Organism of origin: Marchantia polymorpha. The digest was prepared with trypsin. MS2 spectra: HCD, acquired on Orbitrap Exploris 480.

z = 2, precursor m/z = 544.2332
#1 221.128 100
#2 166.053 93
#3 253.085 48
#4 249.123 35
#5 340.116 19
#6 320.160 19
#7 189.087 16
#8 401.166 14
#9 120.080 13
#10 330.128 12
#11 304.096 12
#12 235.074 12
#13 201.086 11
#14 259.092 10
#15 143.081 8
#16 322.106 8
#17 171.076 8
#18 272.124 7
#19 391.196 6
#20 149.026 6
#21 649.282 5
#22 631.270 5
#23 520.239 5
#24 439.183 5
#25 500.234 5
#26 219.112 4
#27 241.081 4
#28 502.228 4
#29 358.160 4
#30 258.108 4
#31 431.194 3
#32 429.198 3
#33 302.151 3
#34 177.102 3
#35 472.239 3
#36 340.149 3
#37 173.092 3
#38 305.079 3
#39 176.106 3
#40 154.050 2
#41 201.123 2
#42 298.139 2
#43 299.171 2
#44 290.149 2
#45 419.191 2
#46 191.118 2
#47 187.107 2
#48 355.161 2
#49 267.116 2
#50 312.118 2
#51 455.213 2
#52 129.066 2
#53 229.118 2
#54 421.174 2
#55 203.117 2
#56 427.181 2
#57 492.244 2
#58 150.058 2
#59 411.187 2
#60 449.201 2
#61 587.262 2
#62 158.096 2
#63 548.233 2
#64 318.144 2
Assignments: y1 +M(+15.99) (166.053), y2 +S (253.085), y3 +S (340.116), y4 +V (439.183), b2 +TF (249.123), b3 +A (320.160), b4 +A (391.196), b5 +E (520.239), b6 +E (649.282), y2-CH4SO (189.087), y2-H2O (235.074), y3-H2O (322.106), y4-H2O (421.174), b3-H2O (302.151), b5-H2O (502.228), b6-H2O (631.270), a2 (221.128), a5 (492.244), AA internal (143.081), AE-CO internal (173.092), VS internal (187.107), FA-CO internal (191.118), AE internal (201.086), EV-CO internal (201.123), FA internal (219.112), EV internal (229.118), EE-H2O internal (241.081), EE internal (259.092), AAE internal (272.124), FAA internal (290.149), AEE-H2O internal (312.118), AEE internal (330.128), EEV-H2O internal (340.149), EEV internal (358.160), AAEE internal (401.166), FAAE internal (419.191), AEEV internal (429.198), imm(F) (120.080)
Leading candidate: TFAAEEVSSM(+15.99) [almost certain, 99%]
Modifications: oxidation on M10; Molecular formula: C45H70N10O19S; Theoretical neutral mass: 1086.4539 Da; Error: -1.9 ppm; Intensity explained: 87%; Backbone bonds with an ion: 8 of 9; Protein's organism: Marchantia polymorpha; Observed mass: 1086.452 Da